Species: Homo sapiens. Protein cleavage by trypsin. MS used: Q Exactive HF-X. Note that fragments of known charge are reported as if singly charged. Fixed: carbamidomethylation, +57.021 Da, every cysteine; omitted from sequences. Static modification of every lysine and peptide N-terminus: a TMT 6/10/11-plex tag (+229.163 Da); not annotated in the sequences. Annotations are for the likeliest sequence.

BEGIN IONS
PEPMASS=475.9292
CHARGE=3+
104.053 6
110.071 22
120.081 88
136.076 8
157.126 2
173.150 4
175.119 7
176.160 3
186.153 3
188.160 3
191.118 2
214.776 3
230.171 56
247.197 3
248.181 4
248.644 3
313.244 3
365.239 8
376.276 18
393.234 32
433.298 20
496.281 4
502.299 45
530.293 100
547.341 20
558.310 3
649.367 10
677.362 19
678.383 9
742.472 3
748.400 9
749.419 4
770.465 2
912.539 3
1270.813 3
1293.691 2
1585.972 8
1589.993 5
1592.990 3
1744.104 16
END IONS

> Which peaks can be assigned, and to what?
376.276	y1
433.298	y2
547.341	y3
678.383	y4
749.419	y5
393.234	b1
530.293	b2
677.362	b3
748.400	b4
365.239	a1
502.299	a2
649.367	a3
104.053	imm M
110.071	imm H
120.081	imm F
136.076	imm Y
230.171	cleaved tag

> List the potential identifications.
YHFAMNGK
Confidence: 0.99
Not ruled out: none close

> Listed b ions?
b1, b2, b3 and b4.

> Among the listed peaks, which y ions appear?
y1, y2, y3, y4 and y5.

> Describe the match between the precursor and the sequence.
The calculated m/z equals 475.9286; accordingly, the error equals +1.2 ppm.